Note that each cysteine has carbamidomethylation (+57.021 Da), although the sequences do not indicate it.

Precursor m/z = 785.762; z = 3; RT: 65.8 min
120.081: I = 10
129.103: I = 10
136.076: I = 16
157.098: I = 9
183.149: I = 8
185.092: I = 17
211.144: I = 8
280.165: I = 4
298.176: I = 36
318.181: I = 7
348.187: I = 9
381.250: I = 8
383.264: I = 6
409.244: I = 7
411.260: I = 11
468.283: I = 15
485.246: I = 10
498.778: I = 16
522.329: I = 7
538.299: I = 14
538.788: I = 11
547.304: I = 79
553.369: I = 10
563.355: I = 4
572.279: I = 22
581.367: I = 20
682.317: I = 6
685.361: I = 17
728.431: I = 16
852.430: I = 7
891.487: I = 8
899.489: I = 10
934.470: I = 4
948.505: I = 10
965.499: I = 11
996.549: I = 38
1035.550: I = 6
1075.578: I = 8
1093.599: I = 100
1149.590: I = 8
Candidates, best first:
1. SPLLGIFYGSNLPPTIISHSNK: 98%
Mods: none | Share of listed intensity explained: 94% | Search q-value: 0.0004 | Precursor neutral mass: 2354.264 Da
Peak assignments:
120.081: I = 10 [F immonium]
129.103: I = 10 [y1-H2O]
136.076: I = 16 [Y immonium]
157.098: I = 9 [a2]
183.149: I = 8 [internal-PL-CO]
185.092: I = 17 [b2]
211.144: I = 8 [internal-PL]
280.165: I = 4 [b3-H2O]
298.176: I = 36 [b3]
318.181: I = 7 [internal-GIF]
348.187: I = 9 [y3]
381.250: I = 8 [internal-PLLG]
383.264: I = 6 [a4]
409.244: I = 7 [internal-LPPT]
411.260: I = 11 [b4]
468.283: I = 15 [b5]
485.246: I = 10 [y4]
498.778: I = 16 [y9++]
522.329: I = 7 [internal-PPTII]
538.299: I = 14 [y10-H2O++]
538.788: I = 11 [y10-NH3++]
547.304: I = 79 [y10++]
553.369: I = 10 [a6]
563.355: I = 4 [b6-H2O]
572.279: I = 22 [y5]
581.367: I = 20 [b6]
682.317: I = 6 [unassigned]
685.361: I = 17 [y6]
728.431: I = 16 [b7]
852.430: I = 7 [unassigned]
891.487: I = 8 [b8]
899.489: I = 10 [y8]
934.470: I = 4 [unassigned]
948.505: I = 10 [unassigned]
965.499: I = 11 [unassigned]
996.549: I = 38 [y9]
1035.550: I = 6 [b10]
1075.578: I = 8 [y10-H2O]
1093.599: I = 100 [y10]
1149.590: I = 8 [b11]

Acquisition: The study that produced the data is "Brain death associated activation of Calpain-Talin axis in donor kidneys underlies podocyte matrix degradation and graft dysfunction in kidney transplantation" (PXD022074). The sample derives from Homo sapiens. Experimental condition: run type: fraction series; material: kidney cortex biopsy, pooled; fraction: gel slice 01. For digestion, trypsin was used. Instrument used: Q Exactive HF.